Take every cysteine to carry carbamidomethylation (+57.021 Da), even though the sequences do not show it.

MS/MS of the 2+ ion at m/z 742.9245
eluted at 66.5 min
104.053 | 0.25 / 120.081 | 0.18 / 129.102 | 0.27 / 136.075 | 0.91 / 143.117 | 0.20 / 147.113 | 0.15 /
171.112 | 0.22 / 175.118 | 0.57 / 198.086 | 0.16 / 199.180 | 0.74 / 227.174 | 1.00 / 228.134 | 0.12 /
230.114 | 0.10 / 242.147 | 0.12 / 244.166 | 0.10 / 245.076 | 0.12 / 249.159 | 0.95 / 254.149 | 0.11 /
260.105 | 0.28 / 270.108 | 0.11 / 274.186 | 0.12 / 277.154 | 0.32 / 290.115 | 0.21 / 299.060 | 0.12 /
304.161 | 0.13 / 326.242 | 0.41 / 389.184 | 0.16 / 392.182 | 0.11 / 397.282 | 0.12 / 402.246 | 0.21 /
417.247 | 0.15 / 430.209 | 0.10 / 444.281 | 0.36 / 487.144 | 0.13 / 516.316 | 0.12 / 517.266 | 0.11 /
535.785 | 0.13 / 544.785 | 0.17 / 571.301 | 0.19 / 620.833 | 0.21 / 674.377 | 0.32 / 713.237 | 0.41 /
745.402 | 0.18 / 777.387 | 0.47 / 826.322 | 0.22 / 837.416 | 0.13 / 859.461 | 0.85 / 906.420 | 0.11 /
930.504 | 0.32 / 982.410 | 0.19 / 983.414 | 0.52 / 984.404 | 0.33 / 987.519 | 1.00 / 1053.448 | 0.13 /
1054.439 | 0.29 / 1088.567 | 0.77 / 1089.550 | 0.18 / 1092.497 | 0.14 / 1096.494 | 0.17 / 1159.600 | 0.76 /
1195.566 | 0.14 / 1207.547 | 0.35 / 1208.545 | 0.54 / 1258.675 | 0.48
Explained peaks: [(143.117, "int. VA-CO"), (171.112, "int. VA"), (175.118, "y1"), (199.180, "a2"), (227.174, "b2"), (230.114, "int. ATG"), (304.161, "y2"), (326.242, "b3"), (397.282, "b4"), (417.247, "y3"), (516.316, "y4"), (535.785, "y11-H2O(2+)"), (544.785, "y11(2+)"), (571.301, "y12-H2O(2+)"), (620.833, "y13-H2O(2+)"), (674.377, "y6"), (859.461, "y8"), (930.504, "y9"), (987.519, "y10"), (1088.567, "y11"), (1159.600, "y12"), (1258.675, "y13")]
Putative peptide: LIVATGAGQSAVLER
Estimated confidence: 0.99
Molecular formula: C64H113N19O21
Error: -0.9 ppm
Cleavages seen: 11 of 14
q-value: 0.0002

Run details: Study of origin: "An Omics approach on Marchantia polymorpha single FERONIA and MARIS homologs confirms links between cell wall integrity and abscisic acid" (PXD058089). Sampled organism(s): Marchantia polymorpha. Recorded for this sample: run type: fraction series; material: thallus with rhizoids; pooled conditions: Tak-1, Tak-2, Mpfer-1, Mpmri-1; extract: strong cation exchange fractionation; fraction: SCX fraction 6. The digesting enzyme was trypsin. Instrument: Q Exactive Plus; fragmentation: HCD.